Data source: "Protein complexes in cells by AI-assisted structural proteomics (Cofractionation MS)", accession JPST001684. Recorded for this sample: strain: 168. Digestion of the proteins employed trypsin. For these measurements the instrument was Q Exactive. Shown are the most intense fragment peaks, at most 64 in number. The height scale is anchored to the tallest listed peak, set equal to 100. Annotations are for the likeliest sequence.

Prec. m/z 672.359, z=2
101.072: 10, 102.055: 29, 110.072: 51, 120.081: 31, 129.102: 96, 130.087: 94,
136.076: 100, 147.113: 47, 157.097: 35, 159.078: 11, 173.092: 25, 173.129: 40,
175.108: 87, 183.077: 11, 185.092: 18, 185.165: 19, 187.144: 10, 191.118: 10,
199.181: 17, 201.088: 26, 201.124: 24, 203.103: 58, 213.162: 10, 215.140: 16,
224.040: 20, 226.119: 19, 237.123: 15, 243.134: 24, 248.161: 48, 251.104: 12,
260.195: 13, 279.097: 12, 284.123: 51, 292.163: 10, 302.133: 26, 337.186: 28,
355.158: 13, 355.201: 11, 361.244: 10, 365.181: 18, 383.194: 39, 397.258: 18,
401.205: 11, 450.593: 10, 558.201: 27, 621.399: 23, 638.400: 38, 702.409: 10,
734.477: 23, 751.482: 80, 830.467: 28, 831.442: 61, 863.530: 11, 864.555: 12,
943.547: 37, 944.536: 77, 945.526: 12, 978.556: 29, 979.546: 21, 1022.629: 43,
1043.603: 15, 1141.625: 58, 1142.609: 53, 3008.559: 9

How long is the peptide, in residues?
Number of residues: 11.

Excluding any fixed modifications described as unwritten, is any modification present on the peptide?
None.

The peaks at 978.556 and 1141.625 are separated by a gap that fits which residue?
The distance between the peaks is 163.069, which fits the residue mass of tyrosine (Y), 163.063.

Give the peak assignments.
147.113 (y1), 248.161 (y2), 361.244 (y3), 621.399 (y5), 734.477 (y6), 863.530 (y7), 978.556 (y8), 1141.625 (y9), 203.103 (b2), 129.102 (y1-H2O), 130.087 (y1-NH3), 185.092 (b2-H2O), 175.108 (a2), 102.055 (E immonium), 120.081 (F immonium), 136.076 (Y immonium)

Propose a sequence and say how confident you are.
TTYDELFLITK
Confidence in the match: near certain

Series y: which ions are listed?
y1, y2, y3, y5, y6, y7, y8 and y9.

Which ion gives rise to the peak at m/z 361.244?
Peak m/z 361.244 -> y3: the last 3 residues (ITK), charge 1+.